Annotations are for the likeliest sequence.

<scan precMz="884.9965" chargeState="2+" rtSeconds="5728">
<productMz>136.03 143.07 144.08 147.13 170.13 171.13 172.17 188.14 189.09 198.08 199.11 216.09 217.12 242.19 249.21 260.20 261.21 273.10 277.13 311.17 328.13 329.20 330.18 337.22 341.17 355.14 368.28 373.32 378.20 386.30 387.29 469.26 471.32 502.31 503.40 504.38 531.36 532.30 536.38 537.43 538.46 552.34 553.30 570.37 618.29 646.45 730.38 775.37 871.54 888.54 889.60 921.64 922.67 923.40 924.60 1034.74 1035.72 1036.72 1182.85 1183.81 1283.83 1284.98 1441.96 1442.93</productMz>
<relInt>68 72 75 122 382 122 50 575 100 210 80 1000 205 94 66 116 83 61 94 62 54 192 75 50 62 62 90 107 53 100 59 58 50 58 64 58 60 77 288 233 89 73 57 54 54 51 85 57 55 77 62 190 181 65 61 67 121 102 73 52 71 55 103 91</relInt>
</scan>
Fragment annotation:
147.13	y1+ +K
260.20	y2+ +L
373.32	y3+ +L
536.38	y4+ +Y
921.64	y8+
1034.74	y9+ +L
216.09	b2+ +(cam)-SA
329.20	b3+ +I
386.30	b4+ +G
242.19	y2-H2O+
198.08	b2-H2O+
311.17	b3-H2O+
368.28	b4-H2O+
469.26	b5-H2O+
570.37	b6-H2O+
188.14	a2+
136.03	imm. Y
Ranking:
#1 (cam)-SAIGTTFLGNTIYLLK (likely)

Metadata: Protease for the digest: trypsin. MS/MS fragmentation: HCD. Fragment m/z values are accurate only to about 0.5.